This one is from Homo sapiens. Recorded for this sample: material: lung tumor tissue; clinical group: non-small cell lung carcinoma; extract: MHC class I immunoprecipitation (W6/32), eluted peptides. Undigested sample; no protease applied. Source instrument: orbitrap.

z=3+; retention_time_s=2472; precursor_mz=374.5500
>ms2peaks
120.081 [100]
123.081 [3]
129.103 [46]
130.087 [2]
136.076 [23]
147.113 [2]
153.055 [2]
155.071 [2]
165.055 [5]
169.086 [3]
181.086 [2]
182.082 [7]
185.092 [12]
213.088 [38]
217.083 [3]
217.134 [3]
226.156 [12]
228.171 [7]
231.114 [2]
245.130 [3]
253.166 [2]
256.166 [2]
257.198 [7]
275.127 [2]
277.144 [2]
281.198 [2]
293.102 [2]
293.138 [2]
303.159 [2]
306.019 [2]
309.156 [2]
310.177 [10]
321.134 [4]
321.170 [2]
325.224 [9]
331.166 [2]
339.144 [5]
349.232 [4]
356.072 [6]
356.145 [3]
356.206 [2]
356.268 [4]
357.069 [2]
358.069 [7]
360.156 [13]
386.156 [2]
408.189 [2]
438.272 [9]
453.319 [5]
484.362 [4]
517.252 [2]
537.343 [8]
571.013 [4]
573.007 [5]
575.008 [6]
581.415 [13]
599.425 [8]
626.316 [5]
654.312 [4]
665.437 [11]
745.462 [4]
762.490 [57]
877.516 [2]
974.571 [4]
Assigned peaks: y1 (182.082), y2 (310.177), y3 (438.272), y4 (537.343), y5 (665.437), y6 (762.490), y7 (877.516), y8 (974.571), b2 (245.130), b3 (360.156), y6-NH3 (745.462), a2 (217.134), internal PD-CO (185.092), internal PD (213.088), internal PK (226.156), internal KV (228.171), internal KK (257.198), internal PKV (325.224), internal KVK (356.268), internal PKVK (453.319), internal KVKK (484.362), internal PKVKK (581.415), imm F (120.081), imm Y (136.076)
Candidate: FPDPKVKKY
Certainty: 0.99
Precursor error: +0.1 ppm
Explained intensity: 69%
Bonds covered: 8 of 8
Protein match: F-box only protein 6 (FBXO6, Q9NRD1)
Taxon: Homo sapiens